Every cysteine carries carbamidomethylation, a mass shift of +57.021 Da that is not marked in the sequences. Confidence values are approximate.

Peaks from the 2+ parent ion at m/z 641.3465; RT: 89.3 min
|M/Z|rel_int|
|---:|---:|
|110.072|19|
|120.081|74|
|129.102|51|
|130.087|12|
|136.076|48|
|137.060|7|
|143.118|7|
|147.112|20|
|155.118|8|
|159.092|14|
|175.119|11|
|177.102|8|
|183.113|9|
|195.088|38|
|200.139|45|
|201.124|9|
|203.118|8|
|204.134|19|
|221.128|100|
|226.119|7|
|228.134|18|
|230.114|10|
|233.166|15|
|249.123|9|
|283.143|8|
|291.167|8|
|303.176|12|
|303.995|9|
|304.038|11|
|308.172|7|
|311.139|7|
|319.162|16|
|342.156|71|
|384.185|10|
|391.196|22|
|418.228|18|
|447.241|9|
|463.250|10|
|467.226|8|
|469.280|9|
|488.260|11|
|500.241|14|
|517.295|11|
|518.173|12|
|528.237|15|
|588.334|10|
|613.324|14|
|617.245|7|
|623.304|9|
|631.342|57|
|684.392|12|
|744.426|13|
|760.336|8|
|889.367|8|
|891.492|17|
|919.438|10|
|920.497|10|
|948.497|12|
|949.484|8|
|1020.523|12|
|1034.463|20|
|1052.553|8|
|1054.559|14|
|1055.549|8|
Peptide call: NLYFLPASQTK
Assignment confidence: 0.99
PTMs: none | Theoretical neutral mass: 1280.6765 Da | Bonds covered: 6 of 10 | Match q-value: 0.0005 | From protein: Septum site-determining protein MinD (minD, A0AAI8MPW2) | Position in protein: 86-96 | Protein's organism: Helicobacter cinaedi | Precursor neutral mass: 1280.678 Da | Residues the ladder does not order: N1-L2, P6-A7, S8-T10
Peak labels:
| m/z | ion |
|---|---|
| 120.081 | imm(F) |
| 631.342 | y6 |
| 129.102 | y1-H2O |
| 136.076 | imm(Y) |
| 200.139 | a2 |
| 391.196 | b3 |
| 147.112 | y1 |
| 228.134 | b2 |
| 891.492 | y8 |
| 1054.559 | y9 |
| 613.324 | y6-H2O |
| 744.426 | y7 |
| 130.087 | y1-NH3 |
| 384.185 | int PASQ |
| 463.250 | y4 |

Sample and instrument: Organism: Helicobacter cinaedi CCUG 18818 = ATCC BAA-847. Sample conditions: strain: ATCC BAA-847. For digestion, trypsin was used. Measured on Q Exactive HF.